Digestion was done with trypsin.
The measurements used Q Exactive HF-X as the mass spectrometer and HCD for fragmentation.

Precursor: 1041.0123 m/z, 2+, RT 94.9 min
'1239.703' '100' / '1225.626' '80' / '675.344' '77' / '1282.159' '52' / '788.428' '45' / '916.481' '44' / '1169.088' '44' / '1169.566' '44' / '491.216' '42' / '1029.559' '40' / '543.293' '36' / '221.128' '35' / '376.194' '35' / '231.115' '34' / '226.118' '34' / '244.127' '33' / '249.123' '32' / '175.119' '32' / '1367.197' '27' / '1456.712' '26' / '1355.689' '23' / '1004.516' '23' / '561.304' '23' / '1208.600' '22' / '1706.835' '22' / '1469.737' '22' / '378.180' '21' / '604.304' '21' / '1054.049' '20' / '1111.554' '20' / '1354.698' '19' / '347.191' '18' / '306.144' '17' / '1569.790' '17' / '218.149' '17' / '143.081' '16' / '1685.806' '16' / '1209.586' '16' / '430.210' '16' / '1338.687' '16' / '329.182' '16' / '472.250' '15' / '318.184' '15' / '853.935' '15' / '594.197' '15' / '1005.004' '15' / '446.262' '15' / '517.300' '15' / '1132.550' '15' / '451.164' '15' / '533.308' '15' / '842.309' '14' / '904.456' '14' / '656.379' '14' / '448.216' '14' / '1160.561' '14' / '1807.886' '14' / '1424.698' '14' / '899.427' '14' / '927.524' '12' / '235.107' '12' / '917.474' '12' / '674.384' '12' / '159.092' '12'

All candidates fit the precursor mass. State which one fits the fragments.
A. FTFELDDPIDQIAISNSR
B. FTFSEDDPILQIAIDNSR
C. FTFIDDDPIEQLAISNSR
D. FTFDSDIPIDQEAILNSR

B, i.e. FTFSEDDPILQIAIDNSR. Compare the matched b and y ions: 4 for A, 13 for B, 4 for C and 4 for D.

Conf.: confident
Fragment annotation: 175.119 y_1 | 376.194 y_3 | 491.216 y_4 | 604.304 y_5 | 675.344 y_6 | 788.428 y_7 | 916.481 y_8 | 1029.559 y_9 | 1239.703 y_11 | 1469.737 y_13 | 1685.806 y_15 | 249.123 b_2 | 842.309 b_7 | 231.115 b_2-H2O | 378.180 b_3-H2O | 221.128 a_2